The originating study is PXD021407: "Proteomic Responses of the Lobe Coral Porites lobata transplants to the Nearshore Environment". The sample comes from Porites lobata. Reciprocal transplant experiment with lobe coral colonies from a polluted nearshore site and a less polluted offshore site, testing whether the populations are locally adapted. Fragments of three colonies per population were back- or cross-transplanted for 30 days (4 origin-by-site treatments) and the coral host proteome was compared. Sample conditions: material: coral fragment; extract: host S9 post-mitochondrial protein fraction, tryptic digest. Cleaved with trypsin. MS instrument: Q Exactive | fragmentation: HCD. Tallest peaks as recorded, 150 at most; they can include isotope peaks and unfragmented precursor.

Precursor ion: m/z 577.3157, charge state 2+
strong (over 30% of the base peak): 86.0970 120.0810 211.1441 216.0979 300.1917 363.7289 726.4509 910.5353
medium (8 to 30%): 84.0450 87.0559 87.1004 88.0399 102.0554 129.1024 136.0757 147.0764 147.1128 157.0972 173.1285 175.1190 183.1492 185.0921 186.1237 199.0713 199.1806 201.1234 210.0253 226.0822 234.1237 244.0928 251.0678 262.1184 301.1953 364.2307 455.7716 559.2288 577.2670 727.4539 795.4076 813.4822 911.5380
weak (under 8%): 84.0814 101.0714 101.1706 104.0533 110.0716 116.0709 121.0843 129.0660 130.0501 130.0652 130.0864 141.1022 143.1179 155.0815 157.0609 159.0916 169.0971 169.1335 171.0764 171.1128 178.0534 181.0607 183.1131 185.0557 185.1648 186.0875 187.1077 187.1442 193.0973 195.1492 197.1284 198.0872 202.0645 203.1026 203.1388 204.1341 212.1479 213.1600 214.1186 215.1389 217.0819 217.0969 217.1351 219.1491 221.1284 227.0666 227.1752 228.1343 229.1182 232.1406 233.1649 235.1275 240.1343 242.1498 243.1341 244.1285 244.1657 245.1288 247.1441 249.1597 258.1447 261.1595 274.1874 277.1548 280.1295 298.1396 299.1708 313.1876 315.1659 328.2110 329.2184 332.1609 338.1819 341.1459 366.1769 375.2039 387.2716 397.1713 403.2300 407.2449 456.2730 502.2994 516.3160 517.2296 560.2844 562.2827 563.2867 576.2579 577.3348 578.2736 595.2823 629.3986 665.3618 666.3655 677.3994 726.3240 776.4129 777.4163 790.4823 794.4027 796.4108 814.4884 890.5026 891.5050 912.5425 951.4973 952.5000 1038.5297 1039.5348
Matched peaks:
- 175.1190: y1
- 274.1874: y2
- 387.2716: y3
- 516.3160: y4
- 629.3986: y5
- 726.4509: y6
- 363.7289: y6^2
- 813.4822: y7
- 407.2449: y7^2
- 910.5353: y8
- 455.7716: y8^2
- 244.0928: b2
- 341.1459: b3
- 226.0822: b2-H2O
- 227.0666: b2-NH3
- 87.0559: a1
- 216.0979: a2
- 84.0450: imm(E-H2O)
- 86.0970: imm(L/I)
- 102.0554: imm(E)
- 87.1004: imm(L/I) M+1
- 364.2307: y6^2 M+1
- 456.2730: y8^2 M+1
- 727.4539: y6 M+1
- 814.4884: y7 M+1
- 911.5380: y8 M+1
- 912.5425: y8 M+2
Possible sequences:
* NEPSPLEIVR (prob. 0.99)
Modified residues: none
Chemical formula: C50H84N14O17
Calculated mass: 1152.6139 Da
Error: +2.6 ppm
Bond coverage: 8 of 9
Precursor neutral mass: 1152.617 Da
Stretches of unproven order: N1-E2